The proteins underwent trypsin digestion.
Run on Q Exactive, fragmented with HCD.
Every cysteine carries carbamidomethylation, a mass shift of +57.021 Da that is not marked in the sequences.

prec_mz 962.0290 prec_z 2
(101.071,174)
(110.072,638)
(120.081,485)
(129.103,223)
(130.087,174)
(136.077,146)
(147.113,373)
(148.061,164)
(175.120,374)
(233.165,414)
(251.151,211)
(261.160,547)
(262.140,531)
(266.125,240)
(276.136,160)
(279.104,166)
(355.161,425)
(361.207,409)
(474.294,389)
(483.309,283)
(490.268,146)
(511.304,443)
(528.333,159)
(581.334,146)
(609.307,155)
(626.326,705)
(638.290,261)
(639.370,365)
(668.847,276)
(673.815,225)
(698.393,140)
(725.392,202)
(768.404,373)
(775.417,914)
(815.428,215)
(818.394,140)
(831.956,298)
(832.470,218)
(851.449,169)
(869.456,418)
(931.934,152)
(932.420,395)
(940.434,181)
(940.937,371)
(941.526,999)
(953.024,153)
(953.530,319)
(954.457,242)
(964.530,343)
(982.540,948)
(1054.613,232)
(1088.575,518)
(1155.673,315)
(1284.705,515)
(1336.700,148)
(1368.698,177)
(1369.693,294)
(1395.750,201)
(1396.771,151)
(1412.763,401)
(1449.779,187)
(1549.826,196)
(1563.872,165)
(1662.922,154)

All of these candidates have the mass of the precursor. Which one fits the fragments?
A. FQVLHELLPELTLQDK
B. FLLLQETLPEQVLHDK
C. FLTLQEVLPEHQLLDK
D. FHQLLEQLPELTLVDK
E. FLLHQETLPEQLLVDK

Answer: E (FLLHQETLPEQLLVDK). Tally of matched b and y ions: 3 for A, 7 for B, 6 for C, 10 for D and 23 for E.

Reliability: 99%
Peak labels: 147.11 [y1]; 262.14 [y2]; 361.21 [y3]; 474.29 [y4]; 941.53 [y8]; 1054.61 [y9]; 1155.67 [y10]; 1284.71 [y11]; 1412.76 [y12]; 1549.83 [y13]; 775.42 [y13++]; 1662.92 [y14]; 831.96 [y14++]; 261.16 [b2]; 511.30 [b4]; 639.37 [b5]; 768.40 [b6]; 869.46 [b7]; 982.54 [b8]; 1336.70 [b11]; 668.85 [b11++]; 1449.78 [b12]; 725.39 [b12++]; 129.10 [y1-H2O]; 130.09 [y1-NH3]; 1395.75 [y12-NH3]; 851.45 [b7-H2O]; 964.53 [b8-H2O]; 233.17 [a2]; 483.31 [a4]; 953.02 [precursor-H2O++]; 953.53 [precursor-NH3++]; 251.15 [int(LH)]; 266.13 [int(HQ)]; 355.16 [int(PEQ)]; 581.33 [int(PEQLL)]; 101.07 [imm(Q)]; 110.07 [imm(H)]; 120.08 [imm(F)]